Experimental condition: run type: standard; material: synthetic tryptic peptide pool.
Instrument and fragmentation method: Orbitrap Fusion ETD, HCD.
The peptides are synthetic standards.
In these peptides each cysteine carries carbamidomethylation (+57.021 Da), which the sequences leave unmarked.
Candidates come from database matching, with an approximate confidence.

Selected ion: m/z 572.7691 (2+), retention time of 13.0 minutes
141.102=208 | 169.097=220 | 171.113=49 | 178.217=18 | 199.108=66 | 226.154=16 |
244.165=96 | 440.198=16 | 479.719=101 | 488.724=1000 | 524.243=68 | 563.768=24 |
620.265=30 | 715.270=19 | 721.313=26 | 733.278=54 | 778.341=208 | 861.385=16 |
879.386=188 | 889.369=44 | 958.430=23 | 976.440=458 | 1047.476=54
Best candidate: PAPTGTSCEPK (99%)
PTMs: only the fixed ones
Elemental formula: C47H77N13O18S
Calculated monoisotopic mass: 1143.5230 Da
Error: +0.5 ppm
Bonds covered: 7 of 10
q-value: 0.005
Neutral mass: 1143.524 Da
Fragment annotation:
- y2, 244.165
- y5, 620.265
- y6, 721.313
- y7, 778.341
- y8, 879.386
- y8^2, 440.198
- y9, 976.440
- y9^2, 488.724
- y10, 1047.476
- y10^2, 524.243
- b2, 169.097
- y2-H2O, 226.154
- y9-H2O, 958.430
- y9-H2O^2, 479.719
- a2, 141.102
- prec-H2O^2, 563.768
- int(PT-CO), 171.113
- int(PT), 199.108